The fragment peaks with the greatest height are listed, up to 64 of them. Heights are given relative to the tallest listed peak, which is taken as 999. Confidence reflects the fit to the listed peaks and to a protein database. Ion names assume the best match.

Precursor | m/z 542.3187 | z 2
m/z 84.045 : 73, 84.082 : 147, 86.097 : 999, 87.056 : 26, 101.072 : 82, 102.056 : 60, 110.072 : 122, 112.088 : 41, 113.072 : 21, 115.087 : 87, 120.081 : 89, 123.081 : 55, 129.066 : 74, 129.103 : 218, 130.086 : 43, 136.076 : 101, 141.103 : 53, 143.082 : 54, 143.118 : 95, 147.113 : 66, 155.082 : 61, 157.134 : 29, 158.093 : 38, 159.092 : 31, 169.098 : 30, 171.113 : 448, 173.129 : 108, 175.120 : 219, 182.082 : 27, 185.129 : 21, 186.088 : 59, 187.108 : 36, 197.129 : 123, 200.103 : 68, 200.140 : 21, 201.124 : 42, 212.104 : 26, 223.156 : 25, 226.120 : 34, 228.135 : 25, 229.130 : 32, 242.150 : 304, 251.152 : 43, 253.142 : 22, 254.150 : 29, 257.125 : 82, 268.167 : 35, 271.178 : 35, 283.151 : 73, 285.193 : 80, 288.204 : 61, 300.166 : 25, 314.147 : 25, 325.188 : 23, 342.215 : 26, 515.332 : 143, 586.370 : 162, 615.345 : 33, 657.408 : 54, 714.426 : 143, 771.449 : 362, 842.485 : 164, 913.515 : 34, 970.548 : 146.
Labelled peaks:
ion	m/z
y1 +R	175.120
y2 +L	288.204
y5 +GGL	515.332
y6 +A	586.370
y7 +A	657.408
y8 +G	714.426
y9 +G	771.449
y10 +A	842.485
y11 +A	913.515
y12 +G	970.548
b2 +IG	171.113
b3 +A	242.150
y1-NH3	158.093
y2-NH3	271.178
a2	143.118
internal-GA-CO	101.072
internal-AA-CO	115.087
internal-GA	129.066
internal-AA	143.082
internal-AGG	186.088
internal-GAA	200.103
internal-GGL	228.135
internal-GAAG	257.125
imm. L/I	86.097
imm. R-NH3	112.088
Match: IGAAGGAAGGLLR, probability 99%
Intensity explained: 65%
Bond coverage: 10 of 12
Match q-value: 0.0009
Protein: Glycine-zipper-containing OmpA-like membrane domain-containing protein (NITMOv2_2440, A0A0K2GD29)
Neutral mass: 1082.623 Da
Residues the ladder does not order: G9-L11

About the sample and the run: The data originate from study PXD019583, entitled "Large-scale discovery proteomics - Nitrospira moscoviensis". This one is from Nitrospira moscoviensis. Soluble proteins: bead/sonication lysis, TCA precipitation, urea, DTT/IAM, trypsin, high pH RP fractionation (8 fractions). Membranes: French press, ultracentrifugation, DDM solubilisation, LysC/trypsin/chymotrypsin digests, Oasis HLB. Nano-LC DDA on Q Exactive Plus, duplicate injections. Experimental condition: strain: M-1; genome: NZ_CP011801.1; material: cells; medium: NOB mineral salts medium with nitrite; setting: membrane bioreactor, steady state; extract: membrane protein fraction (DDM solubilised). The peptides come from proteins digested with trypsin.